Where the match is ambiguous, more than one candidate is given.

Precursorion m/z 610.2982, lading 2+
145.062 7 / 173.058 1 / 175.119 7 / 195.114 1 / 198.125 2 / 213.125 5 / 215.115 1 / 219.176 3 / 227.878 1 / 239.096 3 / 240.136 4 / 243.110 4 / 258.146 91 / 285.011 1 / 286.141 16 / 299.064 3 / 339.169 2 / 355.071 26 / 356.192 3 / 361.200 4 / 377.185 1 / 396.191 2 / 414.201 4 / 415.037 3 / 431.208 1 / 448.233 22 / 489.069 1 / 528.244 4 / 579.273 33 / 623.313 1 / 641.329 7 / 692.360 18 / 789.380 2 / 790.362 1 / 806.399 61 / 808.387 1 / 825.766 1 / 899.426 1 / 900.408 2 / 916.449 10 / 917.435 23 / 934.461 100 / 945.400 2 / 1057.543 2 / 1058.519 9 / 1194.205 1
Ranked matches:
- [Carbamidomethyl]-DLQNLMSWR | more likely than not
- D[Carbamidomethyl]LQNLMSWR | less likely
Positional isomers that this scan does not fully resolve.
Protein: Neprilysin (MME, P08473)
Location: 366-374
Organism: Homo sapiens
Measured neutral mass: 1218.582 Da
Peak annotations for the leading candidate: 145.062: a1; 173.058: b1; 175.119: y1; 215.115: internal QN-CO; 243.110: internal QN; 258.146: a2; 286.141: b2; 356.192: internal LQN; 361.200: y2; 396.191: b3-H2O; 414.201: b3; 431.208: y3-NH3; 448.233: y3; 528.244: b4; 579.273: y4; 623.313: b5-H2O; 641.329: b5; 692.360: y5; 789.380: y6-NH3; 806.399: y6; 916.449: y7-H2O; 917.435: y7-NH3; 934.461: y7

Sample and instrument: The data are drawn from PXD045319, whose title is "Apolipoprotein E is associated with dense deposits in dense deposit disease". Derived from Homo sapiens. The sample: material: laser-microdissected glomeruli (FFPE kidney biopsy); clinical group: dense deposit disease. Protein cleavage by trypsin.